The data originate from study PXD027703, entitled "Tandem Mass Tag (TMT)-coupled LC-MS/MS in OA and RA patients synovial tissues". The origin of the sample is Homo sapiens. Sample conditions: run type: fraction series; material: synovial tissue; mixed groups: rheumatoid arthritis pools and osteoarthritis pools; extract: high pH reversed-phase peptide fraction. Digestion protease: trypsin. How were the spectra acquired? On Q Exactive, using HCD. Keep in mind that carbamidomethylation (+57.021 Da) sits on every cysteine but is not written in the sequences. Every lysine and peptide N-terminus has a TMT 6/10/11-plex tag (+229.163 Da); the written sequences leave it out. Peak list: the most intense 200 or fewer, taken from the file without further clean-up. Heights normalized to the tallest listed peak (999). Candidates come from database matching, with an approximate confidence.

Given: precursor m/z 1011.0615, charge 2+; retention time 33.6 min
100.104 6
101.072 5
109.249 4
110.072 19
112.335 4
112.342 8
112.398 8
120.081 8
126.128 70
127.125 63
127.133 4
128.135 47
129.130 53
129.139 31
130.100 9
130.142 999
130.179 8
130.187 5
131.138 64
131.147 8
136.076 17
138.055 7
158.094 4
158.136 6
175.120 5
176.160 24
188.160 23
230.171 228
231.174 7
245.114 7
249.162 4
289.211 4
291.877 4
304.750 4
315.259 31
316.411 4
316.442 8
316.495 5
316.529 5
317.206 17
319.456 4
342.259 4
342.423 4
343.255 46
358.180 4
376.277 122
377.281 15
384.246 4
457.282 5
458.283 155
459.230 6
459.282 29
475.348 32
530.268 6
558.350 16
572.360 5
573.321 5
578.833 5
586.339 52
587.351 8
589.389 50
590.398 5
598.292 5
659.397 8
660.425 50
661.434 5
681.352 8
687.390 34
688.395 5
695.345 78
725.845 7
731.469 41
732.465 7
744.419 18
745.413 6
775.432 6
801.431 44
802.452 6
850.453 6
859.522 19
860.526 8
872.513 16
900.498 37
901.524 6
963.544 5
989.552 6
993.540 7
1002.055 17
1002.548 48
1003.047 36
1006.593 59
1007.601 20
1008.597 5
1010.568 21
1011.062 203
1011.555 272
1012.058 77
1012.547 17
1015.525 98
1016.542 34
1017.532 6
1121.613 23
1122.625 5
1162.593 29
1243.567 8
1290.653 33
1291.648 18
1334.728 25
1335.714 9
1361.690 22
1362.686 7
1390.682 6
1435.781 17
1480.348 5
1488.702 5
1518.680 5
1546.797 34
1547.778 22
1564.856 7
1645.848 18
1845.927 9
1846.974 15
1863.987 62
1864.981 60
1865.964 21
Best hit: LDQTGGVDFQAANVK [very strong]
Modifications: only the fixed ones
Chemical formula: C83[13C]8H147N21[15N]2O28
Calculated monoisotopic mass: 2020.0995 Da
Error: +4.4 ppm
Share of listed intensity explained: 83%
Cleavages seen: 14 of 14
Protein's organism: Homo sapiens
Neutral mass: 2020.108 Da
Order not fixed by the main ion series: none
Annotated peaks:
- 130.142: reporter
- 1011.555: prec²⁺ M+1
- 230.171: cleaved tag
- 1011.062: prec²⁺
- 458.283: b2
- 376.277: y1
- 1015.525: b8
- 1012.058: prec²⁺ M+2
- 126.128: reporter
- 131.138: reporter
- 127.125: reporter
- 1006.593: y7
- 129.130: reporter
- 586.339: b3
- 660.425: y4
- 589.389: y3
- 1002.548: prec-NH3²⁺
- 128.135: reporter
- 343.255: b1
- 801.431: b6
- 731.469: y5
- 900.498: b7
- 1003.047: prec-NH3²⁺ M+1
- 687.390: b4
- 1546.797: b13
- 1290.653: b10
- 475.348: y2
- 315.259: a1
- 129.139: reporter
- 1162.593: b9
- 459.282: b2 M+1
- 1334.728: y11
- 1121.613: y8
- 1361.690: b11
- 1007.601: y7 M+1
- 859.522: y6
- 1645.848: b14
- 744.419: b5
- 1291.648: b10 M+1
- 1002.055: prec-H2O²⁺
- 1435.781: y12
- 872.513: a7
- 558.350: a3
- 377.281: y1 M+1
- 659.397: a4
- 120.081: imm(F)
- 131.147: reporter
- 860.526: y6 M+1
- 1362.686: b11 M+1
- 231.174: cleaved tag M+1
- 989.552: y7-NH3
- 1008.597: y7 M+2
- 1122.625: y8 M+1
- 572.360: y3-NH3
- 661.434: y4 M+1
- 590.398: y3 M+1
- 688.395: b4 M+1
- 101.072: imm(Q)
- 127.133: reporter